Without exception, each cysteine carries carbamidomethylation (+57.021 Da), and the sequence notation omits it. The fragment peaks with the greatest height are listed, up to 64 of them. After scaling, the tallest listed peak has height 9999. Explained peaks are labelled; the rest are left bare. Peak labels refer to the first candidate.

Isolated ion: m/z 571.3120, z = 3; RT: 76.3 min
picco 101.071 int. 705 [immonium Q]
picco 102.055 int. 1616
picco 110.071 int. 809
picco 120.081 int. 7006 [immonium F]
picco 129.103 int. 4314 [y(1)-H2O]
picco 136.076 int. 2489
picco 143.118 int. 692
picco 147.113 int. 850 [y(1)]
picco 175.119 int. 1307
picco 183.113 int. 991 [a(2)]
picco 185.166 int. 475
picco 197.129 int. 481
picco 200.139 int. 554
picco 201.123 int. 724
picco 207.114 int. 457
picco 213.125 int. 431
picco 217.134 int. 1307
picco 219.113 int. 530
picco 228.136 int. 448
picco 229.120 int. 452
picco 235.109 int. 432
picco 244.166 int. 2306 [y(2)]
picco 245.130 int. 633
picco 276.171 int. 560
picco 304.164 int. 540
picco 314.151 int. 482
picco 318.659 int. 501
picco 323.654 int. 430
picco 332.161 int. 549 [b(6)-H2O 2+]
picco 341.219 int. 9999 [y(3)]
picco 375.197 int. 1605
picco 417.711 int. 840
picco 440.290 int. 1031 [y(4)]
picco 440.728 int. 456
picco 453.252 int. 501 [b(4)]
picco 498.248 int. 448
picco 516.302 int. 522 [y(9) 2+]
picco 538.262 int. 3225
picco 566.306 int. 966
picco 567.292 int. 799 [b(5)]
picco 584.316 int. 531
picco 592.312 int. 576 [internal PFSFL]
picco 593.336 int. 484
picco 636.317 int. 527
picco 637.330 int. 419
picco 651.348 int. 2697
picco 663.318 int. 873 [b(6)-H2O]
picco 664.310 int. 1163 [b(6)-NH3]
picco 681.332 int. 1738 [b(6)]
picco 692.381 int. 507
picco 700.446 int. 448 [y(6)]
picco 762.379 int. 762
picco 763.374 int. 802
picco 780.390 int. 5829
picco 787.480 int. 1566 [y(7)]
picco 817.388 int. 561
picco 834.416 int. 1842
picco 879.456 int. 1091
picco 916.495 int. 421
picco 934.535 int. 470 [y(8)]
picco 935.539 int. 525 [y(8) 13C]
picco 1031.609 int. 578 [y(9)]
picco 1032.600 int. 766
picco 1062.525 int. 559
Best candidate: (-17.03)-QVKNNNPFSFLVPPK
Confidence: near certain
Not ruled out: none found
Formula: C81H122N20O21 | Calculated mass: 1710.9093 Da | Mass error: +2.8 ppm | Matched intensity: 47% | Bonds covered: 10 of 14 | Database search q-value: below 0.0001 | Stretches of unproven order: Q1-N4, F10-L11

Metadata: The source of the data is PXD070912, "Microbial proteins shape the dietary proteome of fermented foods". Sample details: material: tempeh; extract: SDS lysate, S-Trap tryptic peptides. Peptides were produced with trypsin as the protease. How were the spectra acquired? On Orbitrap Exploris 480, using HCD.